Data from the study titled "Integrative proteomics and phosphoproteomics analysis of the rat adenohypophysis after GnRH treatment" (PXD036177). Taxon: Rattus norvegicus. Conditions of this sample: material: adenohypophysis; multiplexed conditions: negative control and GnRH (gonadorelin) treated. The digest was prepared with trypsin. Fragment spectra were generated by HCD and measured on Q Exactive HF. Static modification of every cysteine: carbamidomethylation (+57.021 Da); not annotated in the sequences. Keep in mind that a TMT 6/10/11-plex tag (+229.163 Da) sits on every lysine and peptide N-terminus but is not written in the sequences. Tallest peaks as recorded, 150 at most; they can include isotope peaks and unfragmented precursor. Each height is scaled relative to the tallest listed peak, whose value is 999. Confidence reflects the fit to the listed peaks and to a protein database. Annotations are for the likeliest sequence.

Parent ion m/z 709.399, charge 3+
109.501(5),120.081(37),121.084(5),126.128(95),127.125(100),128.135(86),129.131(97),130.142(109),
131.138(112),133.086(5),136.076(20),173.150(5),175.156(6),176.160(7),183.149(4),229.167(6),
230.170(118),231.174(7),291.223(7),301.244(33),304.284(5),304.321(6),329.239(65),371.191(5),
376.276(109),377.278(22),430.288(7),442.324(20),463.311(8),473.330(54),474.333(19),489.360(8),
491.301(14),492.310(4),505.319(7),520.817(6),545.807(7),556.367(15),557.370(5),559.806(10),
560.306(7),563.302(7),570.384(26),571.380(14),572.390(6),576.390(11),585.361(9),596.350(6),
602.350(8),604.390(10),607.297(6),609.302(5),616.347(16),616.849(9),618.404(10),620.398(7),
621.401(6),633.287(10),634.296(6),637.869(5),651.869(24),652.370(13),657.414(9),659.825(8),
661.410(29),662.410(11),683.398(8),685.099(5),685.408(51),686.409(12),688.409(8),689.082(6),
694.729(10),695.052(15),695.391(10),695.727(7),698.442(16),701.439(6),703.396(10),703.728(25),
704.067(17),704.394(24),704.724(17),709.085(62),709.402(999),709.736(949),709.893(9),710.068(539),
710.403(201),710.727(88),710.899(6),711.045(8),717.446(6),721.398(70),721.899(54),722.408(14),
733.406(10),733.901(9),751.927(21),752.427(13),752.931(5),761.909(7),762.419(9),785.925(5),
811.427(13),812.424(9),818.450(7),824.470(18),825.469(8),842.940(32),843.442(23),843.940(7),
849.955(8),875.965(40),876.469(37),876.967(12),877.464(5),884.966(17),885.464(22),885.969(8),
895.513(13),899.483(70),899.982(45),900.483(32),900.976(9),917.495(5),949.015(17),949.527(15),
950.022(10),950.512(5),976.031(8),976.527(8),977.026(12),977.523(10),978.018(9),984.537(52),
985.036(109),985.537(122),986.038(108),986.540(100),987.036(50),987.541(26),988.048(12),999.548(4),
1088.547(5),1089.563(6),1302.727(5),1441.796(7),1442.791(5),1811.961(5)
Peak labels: none
Peptide: not identified